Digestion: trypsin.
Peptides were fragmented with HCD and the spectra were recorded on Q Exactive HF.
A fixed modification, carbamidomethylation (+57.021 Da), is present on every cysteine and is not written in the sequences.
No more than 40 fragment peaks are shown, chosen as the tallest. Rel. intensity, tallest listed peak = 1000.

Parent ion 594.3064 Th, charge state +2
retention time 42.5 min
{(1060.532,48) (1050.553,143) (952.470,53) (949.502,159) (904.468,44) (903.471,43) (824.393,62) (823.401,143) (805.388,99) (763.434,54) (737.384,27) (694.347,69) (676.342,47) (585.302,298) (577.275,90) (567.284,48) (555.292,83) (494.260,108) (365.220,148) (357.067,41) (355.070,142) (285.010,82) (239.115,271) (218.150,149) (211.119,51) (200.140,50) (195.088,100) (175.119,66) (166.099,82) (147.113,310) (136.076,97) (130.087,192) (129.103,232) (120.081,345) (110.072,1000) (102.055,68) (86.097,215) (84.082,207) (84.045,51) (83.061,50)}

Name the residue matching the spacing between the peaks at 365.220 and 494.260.
Gap 129.040: glutamate (E), residue mass 129.043.

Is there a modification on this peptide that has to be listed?
No modification to report.

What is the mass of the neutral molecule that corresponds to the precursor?
Result 1186.598 Da; calc: (m/z − 1.00728) × 2.

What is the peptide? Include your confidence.
- HTGEGIVEFAK (confidence 0.99)

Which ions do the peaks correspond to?
147.113 = y1 +K | 218.150 = y2 +A | 365.220 = y3 +F | 494.260 = y4 +E | 763.434 = y7 +GIV | 949.502 = y9 +GE | 1050.553 = y10 +T | 239.115 = b2 +HT | 694.347 = b7 | 823.401 = b8 +E | 129.103 = y1-H2O | 130.087 = y1-NH3 | 200.140 = y2-H2O | 577.275 = b6-H2O | 676.342 = b7-H2O | 805.388 = b8-H2O | 952.470 = b9-H2O | 211.119 = a2 | 585.302 = precursor-H2O²⁺ | 84.045 = imm E-H2O | 84.082 = imm K-NH3 | 86.097 = imm L/I | 102.055 = imm E | 110.072 = imm H | 120.081 = imm F

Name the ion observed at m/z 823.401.
For m/z 823.401, the assignment is b8: the first 8 residues (HTGEGIVE), charge 1+.

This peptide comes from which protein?
Protein no-on-transient A (nonA-l, Q7JPC7), residues 389 to 399.

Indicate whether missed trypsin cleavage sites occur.
None were missed.

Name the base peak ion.
At m/z 110.072 the ion is imm H, which denotes the immonium ion of histidine.